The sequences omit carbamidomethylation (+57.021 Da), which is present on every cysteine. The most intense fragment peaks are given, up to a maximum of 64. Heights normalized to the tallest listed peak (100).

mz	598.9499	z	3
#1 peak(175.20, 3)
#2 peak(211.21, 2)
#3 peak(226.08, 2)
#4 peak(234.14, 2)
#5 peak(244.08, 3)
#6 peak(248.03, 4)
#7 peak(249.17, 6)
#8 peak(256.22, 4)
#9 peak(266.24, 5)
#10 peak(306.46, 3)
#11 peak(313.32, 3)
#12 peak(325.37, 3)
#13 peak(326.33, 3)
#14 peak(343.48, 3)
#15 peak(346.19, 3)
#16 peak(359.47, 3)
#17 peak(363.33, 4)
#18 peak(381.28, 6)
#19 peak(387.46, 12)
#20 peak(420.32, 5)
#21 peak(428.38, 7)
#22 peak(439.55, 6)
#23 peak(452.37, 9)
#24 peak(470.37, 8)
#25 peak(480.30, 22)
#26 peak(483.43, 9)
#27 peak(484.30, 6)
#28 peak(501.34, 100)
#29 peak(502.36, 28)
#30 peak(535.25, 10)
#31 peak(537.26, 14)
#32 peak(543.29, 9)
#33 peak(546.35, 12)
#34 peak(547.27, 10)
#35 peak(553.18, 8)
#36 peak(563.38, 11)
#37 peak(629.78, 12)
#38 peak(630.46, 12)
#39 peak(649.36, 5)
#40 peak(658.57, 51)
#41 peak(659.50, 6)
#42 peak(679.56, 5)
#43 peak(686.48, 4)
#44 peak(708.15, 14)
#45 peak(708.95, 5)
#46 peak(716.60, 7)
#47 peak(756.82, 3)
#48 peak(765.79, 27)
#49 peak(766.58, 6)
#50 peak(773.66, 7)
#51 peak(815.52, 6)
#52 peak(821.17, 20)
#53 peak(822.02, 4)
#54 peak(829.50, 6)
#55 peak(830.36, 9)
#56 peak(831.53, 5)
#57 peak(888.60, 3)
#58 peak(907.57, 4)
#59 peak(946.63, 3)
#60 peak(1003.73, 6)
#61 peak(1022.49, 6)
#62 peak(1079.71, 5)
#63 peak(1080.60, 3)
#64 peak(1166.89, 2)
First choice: HDVQDQWIGPGNICR
Match probability: 0.80
Precursor neutral mass: 1793.828 Da
Assignments:
#1 peak(175.20, 3) <y1>
#2 peak(211.21, 2) <?>
#3 peak(226.08, 2) <?>
#4 peak(234.14, 2) <?>
#5 peak(244.08, 3) <?>
#6 peak(248.03, 4) <?>
#7 peak(249.17, 6) <?>
#8 peak(256.22, 4) <?>
#9 peak(266.24, 5) <?>
#10 peak(306.46, 3) <?>
#11 peak(313.32, 3) <?>
#12 peak(325.37, 3) <?>
#13 peak(326.33, 3) <?>
#14 peak(343.48, 3) <?>
#15 peak(346.19, 3) <?>
#16 peak(359.47, 3) <?>
#17 peak(363.33, 4) <?>
#18 peak(381.28, 6) <?>
#19 peak(387.46, 12) <y7²⁺>
#20 peak(420.32, 5) <?>
#21 peak(428.38, 7) <?>
#22 peak(439.55, 6) <?>
#23 peak(452.37, 9) <a4>
#24 peak(470.37, 8) <?>
#25 peak(480.30, 22) <b4>
#26 peak(483.43, 9) <?>
#27 peak(484.30, 6) <?>
#28 peak(501.34, 100) <?>
#29 peak(502.36, 28) <?>
#30 peak(535.25, 10) <?>
#31 peak(537.26, 14) <y9²⁺>
#32 peak(543.29, 9) <?>
#33 peak(546.35, 12) <?>
#34 peak(547.27, 10) <?>
#35 peak(553.18, 8) <?>
#36 peak(563.38, 11) <?>
#37 peak(629.78, 12) <?>
#38 peak(630.46, 12) <?>
#39 peak(649.36, 5) <?>
#40 peak(658.57, 51) <y11²⁺>
#41 peak(659.50, 6) <?>
#42 peak(679.56, 5) <?>
#43 peak(686.48, 4) <?>
#44 peak(708.15, 14) <?>
#45 peak(708.95, 5) <?>
#46 peak(716.60, 7) <y6>
#47 peak(756.82, 3) <?>
#48 peak(765.79, 27) <?>
#49 peak(766.58, 6) <?>
#50 peak(773.66, 7) <y7>
#51 peak(815.52, 6) <?>
#52 peak(821.17, 20) <?>
#53 peak(822.02, 4) <?>
#54 peak(829.50, 6) <y14²⁺>
#55 peak(830.36, 9) <?>
#56 peak(831.53, 5) <?>
#57 peak(888.60, 3) <?>
#58 peak(907.57, 4) <?>
#59 peak(946.63, 3) <?>
#60 peak(1003.73, 6) <?>
#61 peak(1022.49, 6) <?>
#62 peak(1079.71, 5) <b9>
#63 peak(1080.60, 3) <b9 13C>
#64 peak(1166.89, 2) <?>

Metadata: The sample was obtained from Homo sapiens. Experimental condition: strain: MDA-MB-231; material: cells; extract: avidin pulldown of biotinylated proteins. Digestion enzyme: trypsin. What were the spectra measured on? LTQ Orbitrap Velos. Fragment m/z values are accurate only to about 0.5.